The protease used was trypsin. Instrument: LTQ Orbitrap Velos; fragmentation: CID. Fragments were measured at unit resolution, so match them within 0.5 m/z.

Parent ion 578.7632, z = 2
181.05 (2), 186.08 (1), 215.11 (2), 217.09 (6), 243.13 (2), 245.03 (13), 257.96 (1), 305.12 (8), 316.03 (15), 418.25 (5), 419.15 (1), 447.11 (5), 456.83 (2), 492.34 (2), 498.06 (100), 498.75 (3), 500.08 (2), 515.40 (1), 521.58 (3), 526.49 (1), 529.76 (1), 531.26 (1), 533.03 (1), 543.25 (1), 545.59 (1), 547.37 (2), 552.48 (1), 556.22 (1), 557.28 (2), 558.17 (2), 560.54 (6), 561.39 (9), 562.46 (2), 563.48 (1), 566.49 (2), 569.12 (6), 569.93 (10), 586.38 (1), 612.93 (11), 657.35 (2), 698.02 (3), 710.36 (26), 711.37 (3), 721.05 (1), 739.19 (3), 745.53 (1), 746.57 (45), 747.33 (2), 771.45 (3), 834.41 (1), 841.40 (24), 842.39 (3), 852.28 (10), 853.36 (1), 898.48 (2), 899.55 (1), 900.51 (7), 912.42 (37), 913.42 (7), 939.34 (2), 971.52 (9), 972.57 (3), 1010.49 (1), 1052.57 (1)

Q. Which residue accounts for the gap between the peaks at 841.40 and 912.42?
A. Gap of 71.02 observed, consistent with residue mass 71.04 for alanine (A).

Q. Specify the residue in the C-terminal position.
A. K (lysine).

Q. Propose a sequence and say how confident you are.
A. DEAMEYLSAK - confident

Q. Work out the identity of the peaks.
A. [(305.12, "y3"), (418.25, "y4"), (710.36, "y6"), (841.40, "y7"), (912.42, "y8"), (456.83, "y8^2+"), (245.03, "b2"), (316.03, "b3"), (447.11, "b4"), (739.19, "b6"), (852.28, "b7"), (558.17, "b5-18"), (217.09, "a2"), (569.93, "precursor-18^2+"), (711.37, "y6 isotope"), (842.39, "y7 isotope"), (853.36, "b7 isotope"), (913.42, "y8 isotope")]